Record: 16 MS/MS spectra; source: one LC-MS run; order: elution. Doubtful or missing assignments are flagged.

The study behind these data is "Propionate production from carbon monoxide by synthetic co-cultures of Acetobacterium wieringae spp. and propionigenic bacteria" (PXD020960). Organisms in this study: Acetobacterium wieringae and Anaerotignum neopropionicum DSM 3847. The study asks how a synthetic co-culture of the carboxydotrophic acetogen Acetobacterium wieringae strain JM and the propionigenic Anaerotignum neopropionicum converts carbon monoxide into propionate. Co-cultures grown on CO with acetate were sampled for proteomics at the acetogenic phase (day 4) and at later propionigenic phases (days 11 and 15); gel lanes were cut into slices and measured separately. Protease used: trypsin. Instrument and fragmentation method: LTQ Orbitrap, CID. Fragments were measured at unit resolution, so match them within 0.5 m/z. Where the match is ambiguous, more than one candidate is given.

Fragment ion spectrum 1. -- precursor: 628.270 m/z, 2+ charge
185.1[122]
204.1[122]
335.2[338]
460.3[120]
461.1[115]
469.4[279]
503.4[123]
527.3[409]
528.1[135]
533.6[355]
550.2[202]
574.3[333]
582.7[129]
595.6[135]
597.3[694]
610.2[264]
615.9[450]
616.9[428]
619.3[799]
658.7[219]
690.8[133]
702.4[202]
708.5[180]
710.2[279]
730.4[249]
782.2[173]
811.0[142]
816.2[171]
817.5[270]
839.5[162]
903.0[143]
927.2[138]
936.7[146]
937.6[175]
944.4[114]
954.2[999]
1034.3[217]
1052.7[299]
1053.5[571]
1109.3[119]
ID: TTVDEC(+57.02)SQMGK (prob. 99%)
Modified residues: carbamidomethylation on C6
Calculated mass: 1254.5220 Da
Neutral mass: 1254.525 Da
Annotated peaks: 185.1 is b2-H2O; 204.1 is y2; 335.2 is y3; 527.3 is y9^2; 550.2 is y5; 619.3 is parent-H2O^2; 710.2 is y6; 839.5 is y7; 954.2 is y8; 1053.5 is y9; 1109.3 is b10

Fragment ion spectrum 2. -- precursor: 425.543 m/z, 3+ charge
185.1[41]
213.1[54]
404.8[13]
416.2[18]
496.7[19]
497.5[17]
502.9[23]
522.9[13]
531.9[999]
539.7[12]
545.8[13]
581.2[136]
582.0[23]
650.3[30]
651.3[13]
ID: IVGQDHYDTAR (prob. 90%)
Modified residues: none
Calculated mass: 1273.6051 Da
Neutral mass: 1273.607 Da
Annotated peaks: 185.1 is a2; 213.1 is b2; 531.9 is y9^2; 581.2 is y10^2; 650.3 is b6; 651.3 is b6 isotope

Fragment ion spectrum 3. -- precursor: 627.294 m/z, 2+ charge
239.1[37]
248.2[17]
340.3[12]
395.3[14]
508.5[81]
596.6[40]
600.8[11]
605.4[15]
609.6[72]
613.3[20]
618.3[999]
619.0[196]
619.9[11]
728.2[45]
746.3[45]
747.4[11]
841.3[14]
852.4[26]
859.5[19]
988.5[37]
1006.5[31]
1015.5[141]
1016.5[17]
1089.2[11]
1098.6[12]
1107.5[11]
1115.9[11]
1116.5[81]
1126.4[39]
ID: HTYNDDLFTK (prob. 99%)
Modified residues: none
Calculated mass: 1252.5724 Da
Neutral mass: 1252.573 Da
Annotated peaks: 239.1 is b2; 248.2 is y2; 508.5 is y4 or y8^2; 618.3 is parent-H2O^2; 728.2 is b6-H2O; 746.3 is b6; 747.4 is b6 isotope; 841.3 is b7-H2O; 852.4 is y7; 988.5 is b8-H2O; 1006.5 is b8; 1015.5 is y8; 1016.5 is y8 isotope; 1107.5 is b9; 1116.5 is y9

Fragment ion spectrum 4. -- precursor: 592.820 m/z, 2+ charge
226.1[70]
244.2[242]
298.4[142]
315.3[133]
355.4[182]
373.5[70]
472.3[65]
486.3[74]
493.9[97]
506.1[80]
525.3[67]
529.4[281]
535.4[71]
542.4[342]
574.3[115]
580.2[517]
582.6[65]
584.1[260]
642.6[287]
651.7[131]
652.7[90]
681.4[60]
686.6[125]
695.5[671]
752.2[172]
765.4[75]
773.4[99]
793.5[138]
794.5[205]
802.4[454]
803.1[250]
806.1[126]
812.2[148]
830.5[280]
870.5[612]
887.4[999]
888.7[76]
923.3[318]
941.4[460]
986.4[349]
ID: TPVGGMGVLEPK (prob. 99%)
Modified residues: none
Calculated mass: 1183.6271 Da
Neutral mass: 1183.625 Da
Annotated peaks: 226.1 is y2-H2O; 244.2 is y2; 298.4 is b3; 355.4 is b4; 373.5 is y3; 486.3 is y4; 493.9 is y10^2; 525.3 is b6-H2O; 542.4 is y11^2; 584.1 is parent-H2O^2; 642.6 is y6; 681.4 is b8-H2O; 773.4 is y7; 794.5 is b9-H2O; 830.5 is y8; 887.4 is y9; 941.4 is b10; 986.4 is y10

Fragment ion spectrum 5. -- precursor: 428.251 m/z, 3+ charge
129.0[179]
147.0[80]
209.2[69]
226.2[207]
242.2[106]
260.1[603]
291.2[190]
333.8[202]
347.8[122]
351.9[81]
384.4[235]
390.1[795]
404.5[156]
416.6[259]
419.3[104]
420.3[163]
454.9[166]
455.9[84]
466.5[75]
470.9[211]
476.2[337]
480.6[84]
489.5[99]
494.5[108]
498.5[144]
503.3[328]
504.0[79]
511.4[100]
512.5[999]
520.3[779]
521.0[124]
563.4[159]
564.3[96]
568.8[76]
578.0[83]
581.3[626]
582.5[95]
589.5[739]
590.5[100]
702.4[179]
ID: DKVTHILSELK (prob. 99%)
Modified residues: none
Calculated mass: 1281.7293 Da
Neutral mass: 1281.731 Da
Annotated peaks: 129.0 is y1-H2O; 147.0 is y1; 242.2 is y2-H2O; 260.1 is y2; 291.2 is b5^2; 347.8 is b6^2; 351.9 is y6^2; 390.1 is y10^3; 404.5 is b7^2; 420.3 is y7^2; 470.9 is y8^2; 476.2 is y4; 503.3 is b9-H2O^2; 511.4 is y9-H2O^2; 512.5 is b9^2; 520.3 is y9^2; 568.8 is b10^2; 581.3 is b5; 589.5 is y5; 590.5 is y5 isotope; 702.4 is y6

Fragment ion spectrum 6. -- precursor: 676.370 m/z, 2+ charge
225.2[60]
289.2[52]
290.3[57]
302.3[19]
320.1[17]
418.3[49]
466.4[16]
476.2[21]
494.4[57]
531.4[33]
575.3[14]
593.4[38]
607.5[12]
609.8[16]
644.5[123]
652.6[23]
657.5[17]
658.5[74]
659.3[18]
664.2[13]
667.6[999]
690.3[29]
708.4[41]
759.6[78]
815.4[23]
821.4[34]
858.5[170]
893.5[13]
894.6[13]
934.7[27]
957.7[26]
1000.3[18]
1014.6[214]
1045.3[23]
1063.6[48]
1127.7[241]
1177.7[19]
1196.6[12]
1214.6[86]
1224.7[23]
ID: HSIGVVDLIENR (prob. 99%)
Modified residues: none
Calculated mass: 1350.7256 Da
Neutral mass: 1350.725 Da
Annotated peaks: 225.2 is b2; 289.2 is y2; 418.3 is y3; 476.2 is b5-H2O; 494.4 is b5; 531.4 is y4; 593.4 is b6; 644.5 is y5; 667.6 is parent-H2O^2; 708.4 is b7; 759.6 is y6; 821.4 is b8; 858.5 is y7; 934.7 is b9; 957.7 is y8; 1014.6 is y9; 1063.6 is b10; 1127.7 is y10; 1177.7 is b11; 1214.6 is y11

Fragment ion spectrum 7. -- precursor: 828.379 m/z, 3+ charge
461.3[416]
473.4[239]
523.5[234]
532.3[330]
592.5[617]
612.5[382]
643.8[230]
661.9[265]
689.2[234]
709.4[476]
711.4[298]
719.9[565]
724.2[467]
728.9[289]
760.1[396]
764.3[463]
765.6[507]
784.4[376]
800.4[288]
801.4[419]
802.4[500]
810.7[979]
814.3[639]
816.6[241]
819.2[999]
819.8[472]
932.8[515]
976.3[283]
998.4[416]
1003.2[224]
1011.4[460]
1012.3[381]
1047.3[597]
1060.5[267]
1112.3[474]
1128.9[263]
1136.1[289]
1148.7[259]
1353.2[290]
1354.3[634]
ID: AVGC(+57.02)DVDGC(+57.02)TFDGLTINGVAAENK (prob. 60%)
Neutral mass: 2482.115 Da
Annotated peaks: 461.3 is y4; 532.3 is y5; 802.4 is y8; 976.3 is b19^2; 1003.2 is b20-H2O^2; 1047.3 is b21^2; 1112.3 is b22^2; 1128.9 is y21^2

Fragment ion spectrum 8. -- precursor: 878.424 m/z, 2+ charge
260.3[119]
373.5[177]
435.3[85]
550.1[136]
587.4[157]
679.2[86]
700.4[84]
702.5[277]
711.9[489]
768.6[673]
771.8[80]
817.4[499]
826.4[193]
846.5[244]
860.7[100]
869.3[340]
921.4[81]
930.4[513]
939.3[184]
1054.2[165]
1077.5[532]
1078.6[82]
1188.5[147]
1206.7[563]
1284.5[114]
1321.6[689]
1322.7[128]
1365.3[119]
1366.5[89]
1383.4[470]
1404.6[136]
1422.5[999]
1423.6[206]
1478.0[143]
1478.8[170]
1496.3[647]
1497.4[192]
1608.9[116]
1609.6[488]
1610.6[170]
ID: GYITDEM(+15.99)LDDDVILK (prob. 99%)
Modified residues: oxidation on M7
Calculated mass: 1754.8284 Da
Neutral mass: 1754.833 Da
Annotated peaks: 260.3 is y2; 373.5 is y3; 435.3 is b4; 550.1 is b5; 587.4 is y5; 679.2 is b6; 702.5 is y6; 711.9 is y12^2; 768.6 is y13^2; 817.4 is y7; 826.4 is b7; 869.3 is parent-H2O^2; 921.4 is b8-H2O; 930.4 is y8; 939.3 is b8; 1054.2 is b9; 1077.5 is y9; 1078.6 is y9 isotope; 1188.5 is y10-H2O; 1206.7 is y10; 1284.5 is b11; 1321.6 is y11; 1322.7 is y11 isotope; 1383.4 is b12; 1404.6 is y12-H2O; 1422.5 is y12; 1423.6 is y12 isotope; 1478.8 is b13-H2O; 1609.6 is b14; 1610.6 is b14 isotope

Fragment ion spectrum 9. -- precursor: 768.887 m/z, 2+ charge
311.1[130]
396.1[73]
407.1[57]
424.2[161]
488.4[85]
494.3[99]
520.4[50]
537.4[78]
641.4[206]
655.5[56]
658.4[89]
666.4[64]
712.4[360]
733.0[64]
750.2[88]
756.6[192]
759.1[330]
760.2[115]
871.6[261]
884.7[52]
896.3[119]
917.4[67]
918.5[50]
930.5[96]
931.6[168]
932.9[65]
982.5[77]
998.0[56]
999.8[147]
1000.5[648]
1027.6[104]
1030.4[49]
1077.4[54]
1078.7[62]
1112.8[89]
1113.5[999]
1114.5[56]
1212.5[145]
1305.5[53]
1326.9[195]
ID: LPNVIEDDFYVGR (prob. 99%)
Modified residues: none
Calculated mass: 1535.7620 Da
Neutral mass: 1535.759 Da
Annotated peaks: 407.1 is b4-NH3; 424.2 is b4; 494.3 is y4; 520.4 is b5-NH3; 537.4 is b5; 641.4 is y5; 666.4 is b6; 712.4 is y12^2; 756.6 is y6; 871.6 is y7; 896.3 is b8; 982.5 is y8-H2O; 1000.5 is y8; 1113.5 is y9; 1114.5 is y9 isotope; 1212.5 is y10; 1305.5 is b11; 1326.9 is y11

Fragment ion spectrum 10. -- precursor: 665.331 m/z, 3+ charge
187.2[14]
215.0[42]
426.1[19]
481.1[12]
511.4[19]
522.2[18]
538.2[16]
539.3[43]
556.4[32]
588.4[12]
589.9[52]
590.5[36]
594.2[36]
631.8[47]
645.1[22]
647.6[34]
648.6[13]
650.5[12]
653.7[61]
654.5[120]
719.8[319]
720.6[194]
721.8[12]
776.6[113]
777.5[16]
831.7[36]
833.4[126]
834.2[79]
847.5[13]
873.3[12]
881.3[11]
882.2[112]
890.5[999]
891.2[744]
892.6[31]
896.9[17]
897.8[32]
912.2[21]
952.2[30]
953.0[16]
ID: TLNNLMEAFAGESQANRK (prob. 90%)
Modified residues: none
Calculated mass: 1992.9687 Da
Neutral mass: 1992.971 Da
Annotated peaks: 215.0 is b2; 539.3 is b5-NH3; 556.4 is b5; 589.9 is y11^2; 594.2 is y16^3; 631.8 is y17^3; 654.5 is y12^2; 719.8 is y13^2; 776.6 is y14^2; 833.4 is y15^2; 890.5 is y16^2

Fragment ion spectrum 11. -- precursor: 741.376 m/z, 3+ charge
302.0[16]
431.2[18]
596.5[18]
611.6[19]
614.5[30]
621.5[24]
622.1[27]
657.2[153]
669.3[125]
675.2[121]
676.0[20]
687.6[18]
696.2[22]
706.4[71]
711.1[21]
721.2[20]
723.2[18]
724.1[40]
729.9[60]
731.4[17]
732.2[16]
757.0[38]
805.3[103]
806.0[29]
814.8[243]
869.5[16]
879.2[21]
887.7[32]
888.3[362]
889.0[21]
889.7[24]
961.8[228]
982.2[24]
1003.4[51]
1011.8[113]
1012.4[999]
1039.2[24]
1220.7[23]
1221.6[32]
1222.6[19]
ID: TNLEGVFAGGDC(+57.02)INSGASIVIK (prob. 90%)
Modified residues: carbamidomethylation on C12
Calculated mass: 2221.1049 Da
Neutral mass: 2221.106 Da
Annotated peaks: 614.5 is b6; 696.2 is y14^2; 805.3 is y16^2; 888.3 is y9; 889.7 is b9; 982.2 is b20^2; 1221.6 is b12; 1222.6 is b12 isotope

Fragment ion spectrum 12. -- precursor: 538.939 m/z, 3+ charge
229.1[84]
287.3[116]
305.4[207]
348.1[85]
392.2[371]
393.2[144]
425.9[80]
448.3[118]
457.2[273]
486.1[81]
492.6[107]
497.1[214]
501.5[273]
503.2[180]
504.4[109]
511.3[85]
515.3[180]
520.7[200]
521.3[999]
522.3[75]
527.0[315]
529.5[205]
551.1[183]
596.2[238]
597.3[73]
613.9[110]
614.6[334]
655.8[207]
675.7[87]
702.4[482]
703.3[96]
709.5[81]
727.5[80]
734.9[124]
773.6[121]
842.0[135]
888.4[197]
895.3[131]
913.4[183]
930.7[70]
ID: ENTGLVIDAYFSGTK (prob. 99%)
Modified residues: none
Calculated mass: 1613.7937 Da
Neutral mass: 1613.795 Da
Annotated peaks: 305.4 is y3; 392.2 is y4; 448.3 is b9-H2O^2; 457.2 is b9^2; 501.5 is y9^2; 515.3 is b5; 521.3 is y5-H2O; 551.1 is y10^2; 614.6 is b6; 655.8 is b12^2; 702.4 is y6; 703.3 is y6 isotope; 727.5 is b7; 773.6 is y7; 888.4 is y8; 913.4 is b9

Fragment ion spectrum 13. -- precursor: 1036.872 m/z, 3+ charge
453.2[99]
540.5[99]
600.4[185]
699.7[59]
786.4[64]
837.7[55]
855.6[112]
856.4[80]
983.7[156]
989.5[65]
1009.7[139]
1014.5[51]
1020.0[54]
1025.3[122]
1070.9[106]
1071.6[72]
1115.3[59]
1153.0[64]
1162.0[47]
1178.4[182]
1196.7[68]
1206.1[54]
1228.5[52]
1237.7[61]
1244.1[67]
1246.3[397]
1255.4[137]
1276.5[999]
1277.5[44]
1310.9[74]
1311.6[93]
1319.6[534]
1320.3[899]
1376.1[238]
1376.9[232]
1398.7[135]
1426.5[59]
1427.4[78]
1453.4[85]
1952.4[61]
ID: AAGGTISPVTISGVHM(+15.99)NTPWTDISVPTVVGK (prob. 90%)
Modified residues: oxidation on M16
Calculated mass: 3107.5961 Da
Neutral mass: 3107.594 Da
Annotated peaks: 453.2 is b6-H2O; 540.5 is b7-H2O; 600.4 is y6; 786.4 is y8; 855.6 is b10; 983.7 is y29-H2O^3; 1014.5 is y10; 1070.9 is y20^2; 1153.0 is b23-H2O^2; 1162.0 is b23^2; 1178.4 is y22^2; 1196.7 is b24-H2O^2; 1206.1 is b24^2; 1246.3 is b25-H2O^2; 1255.4 is b25^2; 1276.5 is y24^2; 1310.9 is y25-H2O^2; 1319.6 is y25^2; 1376.1 is y26^2; 1398.7 is y13; 1453.4 is b29^2

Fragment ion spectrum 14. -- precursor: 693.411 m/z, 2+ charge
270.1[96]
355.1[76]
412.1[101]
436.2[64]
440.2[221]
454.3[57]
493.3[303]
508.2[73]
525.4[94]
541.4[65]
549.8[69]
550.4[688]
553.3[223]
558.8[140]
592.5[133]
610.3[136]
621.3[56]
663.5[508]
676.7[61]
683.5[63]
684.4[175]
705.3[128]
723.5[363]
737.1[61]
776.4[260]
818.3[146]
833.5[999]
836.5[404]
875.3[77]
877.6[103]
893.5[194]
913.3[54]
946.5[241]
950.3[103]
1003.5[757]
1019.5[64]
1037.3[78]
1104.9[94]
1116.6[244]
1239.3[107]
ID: IGVIGLGLIGGSMAK (prob. 99%)
Modified residues: none
Calculated mass: 1384.8112 Da
Neutral mass: 1384.807 Da
Annotated peaks: 270.1 is b3; 355.1 is a4; 412.1 is a5; 436.2 is y4; 440.2 is b5; 493.3 is y5; 525.4 is a6; 549.8 is y12-H2O^2; 550.4 is y6; 553.3 is b6; 558.8 is y12^2; 610.3 is b7; 663.5 is y7; 684.4 is parent-H2O^2; 705.3 is b8-H2O; 723.5 is b8; 776.4 is y8; 833.5 is y9; 836.5 is b9; 893.5 is b10; 946.5 is y10; 1003.5 is y11; 1019.5 is b12-H2O; 1116.6 is y12

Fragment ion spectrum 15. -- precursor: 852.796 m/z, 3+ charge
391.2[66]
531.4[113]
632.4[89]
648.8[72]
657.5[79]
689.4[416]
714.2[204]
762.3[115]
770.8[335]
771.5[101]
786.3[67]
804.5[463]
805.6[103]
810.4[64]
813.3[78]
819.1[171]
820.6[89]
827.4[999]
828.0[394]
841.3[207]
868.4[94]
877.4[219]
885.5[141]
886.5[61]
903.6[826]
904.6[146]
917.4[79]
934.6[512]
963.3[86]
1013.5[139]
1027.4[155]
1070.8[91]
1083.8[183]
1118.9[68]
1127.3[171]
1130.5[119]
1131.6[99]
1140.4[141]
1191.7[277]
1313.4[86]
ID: NYLIQERPDAILNIVDGTNLER (prob. 90%)
Modified residues: none
Calculated mass: 2555.3344 Da
Neutral mass: 2555.366 Da
Annotated peaks: 391.2 is b3; 531.4 is y4; 632.4 is y5 or b5; 657.5 is b11^2; 689.4 is y6; 714.2 is b12^2; 770.8 is b13^2; 786.3 is y7-H2O; 804.5 is y7; 805.6 is y7 isotope; 820.6 is y15^2; 827.4 is b14^2; 877.4 is b15^2; 885.5 is y8-H2O; 903.6 is y8; 904.6 is y8 isotope; 917.4 is b7; 934.6 is b16^2; 963.3 is y17^2 or b17^2; 1013.5 is b18^2; 1027.4 is y18^2; 1070.8 is b19^2; 1083.8 is y19^2; 1127.3 is b20^2; 1130.5 is y10; 1131.6 is y10 isotope; 1140.4 is y20^2; 1191.7 is b21^2

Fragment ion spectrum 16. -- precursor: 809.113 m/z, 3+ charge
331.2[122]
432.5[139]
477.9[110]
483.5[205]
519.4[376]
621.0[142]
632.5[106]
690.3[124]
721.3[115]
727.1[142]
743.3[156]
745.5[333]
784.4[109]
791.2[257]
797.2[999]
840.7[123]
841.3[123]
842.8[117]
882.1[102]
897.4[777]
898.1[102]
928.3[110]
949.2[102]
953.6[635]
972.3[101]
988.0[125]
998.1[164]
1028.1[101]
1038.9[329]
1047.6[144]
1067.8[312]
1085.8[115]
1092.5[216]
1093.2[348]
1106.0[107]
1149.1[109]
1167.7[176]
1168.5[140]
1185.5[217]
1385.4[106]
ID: VDSVVLEGGESIPADLVIISTGVR (prob. 90%)
Modified residues: none
Calculated mass: 2424.3112 Da
Neutral mass: 2424.317 Da
Annotated peaks: 331.2 is y3; 432.5 is y4; 519.4 is y5; 621.0 is y12^2; 632.5 is y6; 721.3 is y14^2; 745.5 is y7; 841.3 is b17^2; 842.8 is y17^2; 897.4 is b18^2; 1038.9 is b21-H2O^2; 1067.8 is b22-H2O^2; 1106.0 is y22^2; 1167.7 is b12-H2O; 1168.5 is b12-H2O isotope; 1185.5 is b12